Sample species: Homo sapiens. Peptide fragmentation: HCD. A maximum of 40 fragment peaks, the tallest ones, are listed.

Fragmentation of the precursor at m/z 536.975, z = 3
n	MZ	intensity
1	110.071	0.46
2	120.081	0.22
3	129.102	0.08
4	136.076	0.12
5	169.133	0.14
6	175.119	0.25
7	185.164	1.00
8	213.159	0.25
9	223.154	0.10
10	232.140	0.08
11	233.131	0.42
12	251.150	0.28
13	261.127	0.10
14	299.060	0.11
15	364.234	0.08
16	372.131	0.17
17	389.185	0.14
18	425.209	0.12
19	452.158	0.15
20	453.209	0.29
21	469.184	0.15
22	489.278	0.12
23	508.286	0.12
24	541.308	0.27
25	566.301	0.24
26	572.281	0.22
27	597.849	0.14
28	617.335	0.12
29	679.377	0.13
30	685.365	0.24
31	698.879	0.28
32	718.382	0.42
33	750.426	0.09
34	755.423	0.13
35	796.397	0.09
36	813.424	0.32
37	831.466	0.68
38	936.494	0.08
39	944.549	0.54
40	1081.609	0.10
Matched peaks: Imm-H 110.071, y_1 175.119, a_2 185.164, b_2 213.159, internal-LH-CO 223.154, internal-LH 251.150, internal-LHL 364.234, internal-SDLH 453.209, y_4 489.278, y_9 2+ 541.308, y_10 2+ 597.849, y_5 617.335, y_12 2+ 698.879, y_6 718.382, y_13 2+ 755.423, y_7 831.466, y_8 944.549, y_9 1081.609
Sequences that fit:
1. VLSDLHLLTQSQVR | very high
Elemental formula: C70H121N21O22
Monoisotopic mass: 1607.8995 Da
Backbone bonds with an ion: 10 of 13
Source protein: Neural cell adhesion molecule L1 (L1CAM, P32004)
Location: 619-632
Species: Homo sapiens
Observed mass: 1607.903 Da
Stretches of unproven order: S3-D4, S11-V13